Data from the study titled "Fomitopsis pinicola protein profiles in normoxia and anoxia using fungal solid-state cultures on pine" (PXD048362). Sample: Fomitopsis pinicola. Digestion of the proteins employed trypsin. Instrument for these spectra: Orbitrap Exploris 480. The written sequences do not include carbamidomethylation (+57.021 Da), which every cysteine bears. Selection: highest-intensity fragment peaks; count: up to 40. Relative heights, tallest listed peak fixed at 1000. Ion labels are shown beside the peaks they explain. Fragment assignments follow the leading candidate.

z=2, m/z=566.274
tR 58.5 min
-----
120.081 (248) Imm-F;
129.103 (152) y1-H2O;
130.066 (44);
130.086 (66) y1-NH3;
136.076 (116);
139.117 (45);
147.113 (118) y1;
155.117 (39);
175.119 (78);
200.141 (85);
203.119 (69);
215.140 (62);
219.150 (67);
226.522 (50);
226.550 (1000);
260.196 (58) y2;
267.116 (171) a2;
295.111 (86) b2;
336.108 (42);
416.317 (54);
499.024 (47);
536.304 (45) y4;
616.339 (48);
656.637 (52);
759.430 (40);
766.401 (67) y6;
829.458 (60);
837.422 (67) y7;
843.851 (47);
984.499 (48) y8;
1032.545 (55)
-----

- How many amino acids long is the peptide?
  A total of 9 residues.

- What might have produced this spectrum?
  1) M(ox)FATEFELK (99%)

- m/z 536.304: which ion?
  m/z 536.304 is y4: the last 4 residues (FELK), charge 1+.

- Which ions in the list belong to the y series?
  y1, y2, y4, y6, y7 and y8.